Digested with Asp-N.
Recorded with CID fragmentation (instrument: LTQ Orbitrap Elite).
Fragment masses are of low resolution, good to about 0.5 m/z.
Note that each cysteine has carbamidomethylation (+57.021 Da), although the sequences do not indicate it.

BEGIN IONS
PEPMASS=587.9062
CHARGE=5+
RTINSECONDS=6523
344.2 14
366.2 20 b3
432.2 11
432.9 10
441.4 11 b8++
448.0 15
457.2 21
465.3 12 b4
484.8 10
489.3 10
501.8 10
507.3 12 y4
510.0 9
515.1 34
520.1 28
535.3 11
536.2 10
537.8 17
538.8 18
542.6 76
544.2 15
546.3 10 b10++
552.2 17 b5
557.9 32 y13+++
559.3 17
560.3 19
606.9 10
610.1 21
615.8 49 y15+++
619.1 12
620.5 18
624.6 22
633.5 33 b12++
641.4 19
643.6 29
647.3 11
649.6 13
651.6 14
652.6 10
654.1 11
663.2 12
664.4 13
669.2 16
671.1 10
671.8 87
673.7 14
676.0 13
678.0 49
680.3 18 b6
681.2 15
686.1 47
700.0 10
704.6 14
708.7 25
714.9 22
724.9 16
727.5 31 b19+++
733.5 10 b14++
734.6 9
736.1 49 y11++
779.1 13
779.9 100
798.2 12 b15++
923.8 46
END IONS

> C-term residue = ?
Serine, i.e. S.

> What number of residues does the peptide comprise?
Peptide length = 25 residues.

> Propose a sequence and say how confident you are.
* DLHVSKNSPISSLSEWIREHLKWSS (99%)

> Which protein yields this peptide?
Ubiquitin carboxyl-terminal hydrolase 15 (ubp15, Q9UTT1), residues 734 to 758.

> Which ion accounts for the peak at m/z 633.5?
At m/z 633.5 the ion is b12++, which denotes the first 12 residues (DLHVSKNSPISS), charge 2+.